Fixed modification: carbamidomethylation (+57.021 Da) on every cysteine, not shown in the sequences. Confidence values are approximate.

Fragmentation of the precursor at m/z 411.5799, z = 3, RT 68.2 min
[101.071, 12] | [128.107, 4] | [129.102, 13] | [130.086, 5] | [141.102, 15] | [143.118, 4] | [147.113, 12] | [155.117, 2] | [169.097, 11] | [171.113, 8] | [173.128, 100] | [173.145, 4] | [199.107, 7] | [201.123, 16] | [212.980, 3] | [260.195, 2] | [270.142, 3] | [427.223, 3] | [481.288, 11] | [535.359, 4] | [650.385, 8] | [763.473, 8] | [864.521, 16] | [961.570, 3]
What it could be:
  TVAPTLDKFLK (0.99)
Mods: none
Chemical formula: C58H97N13O16
Theoretical neutral mass: 1231.7176 Da
Precursor error: +0.2 ppm
Bond coverage: 8 of 10
Measured neutral mass: 1231.718 Da
Order not fixed by the main ion series: T1-V2, K8-F9
What each peak is: y1-H2O (129.102), y1-NH3 (130.086), internal-AP-CO (141.102), internal-VA-CO (143.118), y1 (147.113), internal-AP (169.097), internal-VA (171.113), a2 (173.128), internal-PT (199.107), b2 (201.123), y2 (260.195), y8²⁺ (481.288), y4 (535.359), y5 (650.385), y6 (763.473), y7 (864.521), y8 (961.570)

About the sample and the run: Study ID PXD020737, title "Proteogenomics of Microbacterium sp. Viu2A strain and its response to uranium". The sample is from Microbacterium sp. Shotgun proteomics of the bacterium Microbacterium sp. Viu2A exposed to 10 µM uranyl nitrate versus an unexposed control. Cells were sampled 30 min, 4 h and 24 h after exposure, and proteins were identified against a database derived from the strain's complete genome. Proteins were cut into peptides with trypsin. Acquisition instrument: Q Exactive HF.